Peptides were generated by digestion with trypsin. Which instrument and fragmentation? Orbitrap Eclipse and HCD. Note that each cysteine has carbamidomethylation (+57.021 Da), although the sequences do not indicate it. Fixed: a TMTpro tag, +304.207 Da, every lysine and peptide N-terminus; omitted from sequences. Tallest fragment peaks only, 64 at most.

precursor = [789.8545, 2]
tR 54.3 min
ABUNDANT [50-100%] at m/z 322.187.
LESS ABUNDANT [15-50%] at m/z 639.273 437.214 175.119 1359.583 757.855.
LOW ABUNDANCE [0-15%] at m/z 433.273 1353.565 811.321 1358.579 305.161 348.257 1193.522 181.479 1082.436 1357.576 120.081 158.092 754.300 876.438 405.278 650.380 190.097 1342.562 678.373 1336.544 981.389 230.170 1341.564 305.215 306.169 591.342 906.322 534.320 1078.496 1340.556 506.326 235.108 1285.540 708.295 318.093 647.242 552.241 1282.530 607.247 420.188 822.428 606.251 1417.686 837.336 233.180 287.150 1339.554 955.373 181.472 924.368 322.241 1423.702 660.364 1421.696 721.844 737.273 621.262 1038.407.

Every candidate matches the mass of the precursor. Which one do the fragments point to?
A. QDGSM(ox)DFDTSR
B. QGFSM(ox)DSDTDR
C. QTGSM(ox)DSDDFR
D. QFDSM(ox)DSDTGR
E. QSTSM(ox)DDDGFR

C: QTGSM(ox)DSDDFR. Totals of matched b and y ions: 2 for A, 2 for B, 10 for C, 2 for D and 3 for E.

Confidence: 0.99
Labelled peaks: 120.081 [imm F], 158.092 [y1-NH3], 175.119 [y1], 305.161 [y2-NH3], 305.215 [whole tag], 318.093 [int(DSD)], 322.187 [y2], 405.278 [a1], 420.188 [y3-NH3], 433.273 [b1], 437.214 [y3], 506.326 [a2], 534.320 [b2], 552.241 [y4], 591.342 [b3], 621.262 [y5-H2O], 639.273 [y5], 650.380 [a4], 660.364 [b4-H2O], 678.373 [b4], 737.273 [y6-NH3], 754.300 [y6], 757.855 [precursor-CH4SO(2+)], 837.336 [y7-CH4SO], 876.438 [b6-CH4SO], 924.368 [y8-CH4SO], 981.389 [y9-CH4SO], 1078.496 [b8-CH4SO], 1082.436 [y10-CH4SO], 1193.522 [b9-CH4SO]